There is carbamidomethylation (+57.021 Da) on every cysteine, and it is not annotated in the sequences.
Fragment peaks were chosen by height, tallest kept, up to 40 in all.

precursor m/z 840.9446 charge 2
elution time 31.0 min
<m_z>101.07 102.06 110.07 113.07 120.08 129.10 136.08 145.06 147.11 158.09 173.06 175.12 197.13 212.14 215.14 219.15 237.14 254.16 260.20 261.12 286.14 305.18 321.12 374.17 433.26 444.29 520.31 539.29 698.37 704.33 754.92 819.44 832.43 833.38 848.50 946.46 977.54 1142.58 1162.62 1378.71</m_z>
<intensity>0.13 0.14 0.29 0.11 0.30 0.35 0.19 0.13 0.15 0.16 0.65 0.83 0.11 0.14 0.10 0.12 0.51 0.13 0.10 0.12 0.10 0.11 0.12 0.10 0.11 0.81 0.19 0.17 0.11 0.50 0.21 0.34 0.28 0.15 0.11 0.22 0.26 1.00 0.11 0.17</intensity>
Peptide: (+43.01)-ELPRPVLEGQQSER (0.99)
PTMs: carbamylation on the N-terminus | Elemental formula: C70H117N23O25 | Monoisotopic mass: 1679.8591 Da | Precursor mass error: +9.2 ppm | Matched intensity: 58% | Cleavages seen: 8 of 13 | Order not fixed by the main ion series: P3-R4, P5-V6, G9-Q10, Q11-E13
Interpreted peaks: imm(Q) = 101.07 | imm(E) = 102.06 | a1+ = 145.06 | y1-NH3+ = 158.09 | b1+ = 173.06 | y1+ = 175.12 | internal-PV = 197.13 | internal-PR = 254.16 | b2+ = 286.14 | y3-NH3+ = 374.17 | b4+ = 539.29 | y12++ = 698.37 | y6+ = 704.33 | y13++ = 754.92 | p-NH3++ = 832.43 | y7+ = 833.38 | b7+ = 848.50 | y8+ = 946.46 | b8+ = 977.54 | y10+ = 1142.58 | b10+ = 1162.62 | y12-NH3+ = 1378.71

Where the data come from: Sample organism: Homo sapiens. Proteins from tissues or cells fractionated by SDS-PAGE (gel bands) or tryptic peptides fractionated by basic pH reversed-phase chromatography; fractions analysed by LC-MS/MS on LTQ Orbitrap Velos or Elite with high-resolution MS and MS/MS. Recorded for this sample: clinical group: histologically normal; time: adult; material: CD4+ T cells; extract: basic reversed-phase peptide fractionation; method: basic reversed-phase fractionation, LTQ Orbitrap Velos; fraction: 15. The digestion used trypsin. For these spectra the fragmentation method was HCD.